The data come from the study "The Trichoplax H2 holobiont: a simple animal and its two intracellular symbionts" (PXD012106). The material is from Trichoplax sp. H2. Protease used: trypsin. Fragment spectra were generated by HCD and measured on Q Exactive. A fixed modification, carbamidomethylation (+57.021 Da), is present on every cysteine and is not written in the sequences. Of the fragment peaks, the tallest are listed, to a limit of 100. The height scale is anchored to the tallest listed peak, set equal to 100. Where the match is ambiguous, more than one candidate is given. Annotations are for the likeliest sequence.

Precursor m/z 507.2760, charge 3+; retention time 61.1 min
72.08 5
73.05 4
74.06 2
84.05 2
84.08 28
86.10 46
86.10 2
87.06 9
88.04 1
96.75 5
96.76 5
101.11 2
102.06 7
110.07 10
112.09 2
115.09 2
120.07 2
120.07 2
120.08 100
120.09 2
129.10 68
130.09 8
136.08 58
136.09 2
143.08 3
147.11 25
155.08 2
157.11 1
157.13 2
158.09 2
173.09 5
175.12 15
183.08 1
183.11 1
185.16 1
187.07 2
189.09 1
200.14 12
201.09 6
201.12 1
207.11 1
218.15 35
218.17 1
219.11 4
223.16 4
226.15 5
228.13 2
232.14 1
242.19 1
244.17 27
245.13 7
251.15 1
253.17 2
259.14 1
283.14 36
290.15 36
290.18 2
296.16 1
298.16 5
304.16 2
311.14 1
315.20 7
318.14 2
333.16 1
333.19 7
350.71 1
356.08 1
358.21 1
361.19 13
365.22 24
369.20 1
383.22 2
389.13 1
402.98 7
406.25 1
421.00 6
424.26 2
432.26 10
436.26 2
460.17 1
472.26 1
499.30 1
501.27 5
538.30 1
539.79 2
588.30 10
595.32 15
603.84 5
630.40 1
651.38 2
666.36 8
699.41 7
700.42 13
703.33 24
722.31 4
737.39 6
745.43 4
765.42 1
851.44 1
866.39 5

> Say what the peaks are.
175.12 = y1; 304.16 = y2; 432.26 = y3; 595.32 = y4; 298.16 = y4++; 666.36 = y5; 737.39 = y6; 369.20 = y6++; 851.44 = y7; 539.79 = y9++; 603.84 = y10++; 201.09 = b2; 157.11 = y1-H2O; 158.09 = y1-NH3; 183.08 = b2-H2O; 296.16 = b3-H2O; 424.26 = b4-H2O; 538.30 = b5-H2O; 651.38 = b6-H2O; 765.42 = b7-H2O; 383.22 = b7-H2O++; 102.06 = a1; 173.09 = a2; 501.27 = precursor-H2O+++; 84.05 = immonium E-H2O; 84.08 = immonium K-NH3; 86.10 = immonium L/I; 87.06 = immonium N; 101.11 = immonium K; 112.09 = immonium R-NH3; 136.08 = immonium Y

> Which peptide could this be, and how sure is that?
#1 EALKNLNAAYKER (prob. 90%)
Looks chimeric with: FYDSGEAPK/2 at m/z 507.23, with 147.11 = y1; 244.17 = y2; 311.14 = b2; 315.20 = y3; 588.30 = y6; 703.33 = y7; 866.39 = y8